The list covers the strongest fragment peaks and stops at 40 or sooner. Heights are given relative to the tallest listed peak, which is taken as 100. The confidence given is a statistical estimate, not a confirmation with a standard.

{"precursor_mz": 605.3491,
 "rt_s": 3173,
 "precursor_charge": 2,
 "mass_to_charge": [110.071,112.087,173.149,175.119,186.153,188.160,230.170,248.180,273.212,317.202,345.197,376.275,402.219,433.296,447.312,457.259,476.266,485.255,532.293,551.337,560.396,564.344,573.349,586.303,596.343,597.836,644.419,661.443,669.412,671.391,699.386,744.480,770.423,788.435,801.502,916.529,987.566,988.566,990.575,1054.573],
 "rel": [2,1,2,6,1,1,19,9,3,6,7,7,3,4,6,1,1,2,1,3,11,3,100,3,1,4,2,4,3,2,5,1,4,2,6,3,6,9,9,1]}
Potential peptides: {"[TMT6plex]-DGM[Oxidation]TIAK[TMT6plex]": "high"}
Elemental formula: C46[13C]8H94N10[15N]2O16S; Theoretical neutral mass: 1208.6841 Da; Bond coverage: 6 of 6; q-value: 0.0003; Taxon: Mus musculus; Precursor neutral mass: 1208.684 Da; Order not fixed by the main ion series: none
Assignments:
tag ion 230.170
a1 317.202
b1 345.197
y1 376.275
b2 402.219
y2 447.312
b3-CH4SO 485.255
y3 560.396
parent-CH4SO^2 573.349
b4-CH4SO 586.303
parent-H2O^2 596.343
y4-NH3 644.419
y4 661.443
b5-CH4SO 699.386
y5-CH4SO 744.480
b6-CH4SO 770.423
y6-CH4SO 801.502

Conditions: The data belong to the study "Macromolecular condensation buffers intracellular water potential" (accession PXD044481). Taxon: Mus musculus. Primary mouse lung fibroblasts were adapted for two weeks to different temperatures and medium osmolarities to study proteome and phosphoproteome adaptation to changes in water potential. Ten samples (five conditions in duplicate) were TMT-labelled, pooled and fractionated. Experimental condition: material: primary lung fibroblasts; tmt channels: control, hypoosmotic, hyperosmotic, low temperature, high temperature (duplicates) mixed in one run. Proteins were proteolysed with trypsin. Spectra from Q Exactive, fragmentation method HCD.